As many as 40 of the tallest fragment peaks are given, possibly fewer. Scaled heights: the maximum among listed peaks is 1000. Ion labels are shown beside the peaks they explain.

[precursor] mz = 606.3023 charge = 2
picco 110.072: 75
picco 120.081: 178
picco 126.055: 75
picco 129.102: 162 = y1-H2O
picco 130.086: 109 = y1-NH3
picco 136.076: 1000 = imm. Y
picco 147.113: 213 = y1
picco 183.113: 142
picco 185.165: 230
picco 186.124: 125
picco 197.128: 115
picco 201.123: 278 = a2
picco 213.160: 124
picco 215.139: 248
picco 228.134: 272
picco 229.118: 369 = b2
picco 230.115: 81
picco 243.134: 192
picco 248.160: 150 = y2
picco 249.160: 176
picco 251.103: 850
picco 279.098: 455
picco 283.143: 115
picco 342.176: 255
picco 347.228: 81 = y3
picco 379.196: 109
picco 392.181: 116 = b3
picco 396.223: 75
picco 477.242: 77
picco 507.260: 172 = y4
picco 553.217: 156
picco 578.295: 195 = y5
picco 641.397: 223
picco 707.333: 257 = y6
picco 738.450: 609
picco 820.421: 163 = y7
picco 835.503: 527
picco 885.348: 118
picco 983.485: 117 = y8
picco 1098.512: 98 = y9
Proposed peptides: {"IDYLEAC[+57.0215]VTK": "99%"}
Modified residues: carbamidomethylation on C7
Precursor mass error: -0.3 ppm
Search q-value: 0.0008
Precursor neutral mass: 1210.590 Da
Order not shown by the fragments: none

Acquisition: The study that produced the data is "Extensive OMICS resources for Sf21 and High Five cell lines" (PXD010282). The study covers Spodoptera frugiperda and Trichoplusia ni. Recorded for this sample: strain: Sf21; material: cells; extract: tryptic peptides, high pH reversed-phase prefractionated; method: MaxQuant Andromeda peak list, HCD FTMS. Proteins were proteolysed with trypsin. The peak lists were processed by MaxQuant, which moves fragments of known charge to their 1+ m/z.